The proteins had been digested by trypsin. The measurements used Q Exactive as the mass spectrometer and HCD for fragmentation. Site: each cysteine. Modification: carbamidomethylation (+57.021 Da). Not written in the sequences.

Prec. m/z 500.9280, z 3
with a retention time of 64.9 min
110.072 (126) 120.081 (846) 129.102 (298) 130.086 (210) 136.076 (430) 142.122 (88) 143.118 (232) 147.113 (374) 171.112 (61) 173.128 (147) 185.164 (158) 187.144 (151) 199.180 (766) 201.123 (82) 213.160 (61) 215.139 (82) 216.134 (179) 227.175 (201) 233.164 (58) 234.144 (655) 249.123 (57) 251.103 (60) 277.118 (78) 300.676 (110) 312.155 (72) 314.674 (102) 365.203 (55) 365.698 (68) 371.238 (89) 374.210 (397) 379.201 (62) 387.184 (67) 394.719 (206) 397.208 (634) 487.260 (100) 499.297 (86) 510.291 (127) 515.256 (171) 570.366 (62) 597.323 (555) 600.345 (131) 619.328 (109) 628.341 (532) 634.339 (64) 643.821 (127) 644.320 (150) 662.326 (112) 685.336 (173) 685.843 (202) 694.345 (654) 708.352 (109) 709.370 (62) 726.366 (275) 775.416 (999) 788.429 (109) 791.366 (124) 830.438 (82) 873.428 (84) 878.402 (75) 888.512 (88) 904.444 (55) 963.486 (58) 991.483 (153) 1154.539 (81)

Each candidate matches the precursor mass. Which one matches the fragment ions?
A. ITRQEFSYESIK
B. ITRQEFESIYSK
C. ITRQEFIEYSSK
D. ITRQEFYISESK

Pick B, ITRQEFESIYSK. b and y ions matched: 12 for A, 16 for B, 12 for C and 12 for D.

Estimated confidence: near certain
Interpreted peaks: imm F (120.081) | y1-H2O (129.102) | y1-NH3 (130.086) | imm Y (136.076) | y1 (147.113) | internal SI-CO (173.128) | a2 (187.144) | internal SI (201.123) | b2 (215.139) | y2-H2O (216.134) | y2 (234.144) | internal EF-CO (249.123) | internal YS (251.103) | internal EF (277.118) | b5^2 (314.674) | b3 (371.238) | y3-H2O (379.201) | y3 (397.208) | b4 (499.297) | y4 (510.291) | internal TRQE (515.256) | y5 (597.323) | a5 (600.345) | b5 (628.341) | y10^2 (643.821) | y10^2 iso1 (644.320) | y11-H2O^2 (685.336) | y11-H2O^2 iso1 (685.843) | y11^2 (694.345) | y6-H2O (708.352) | y6 (726.366) | y7 (873.428) | b7 (904.444) | a8 (963.486) | b8 (991.483)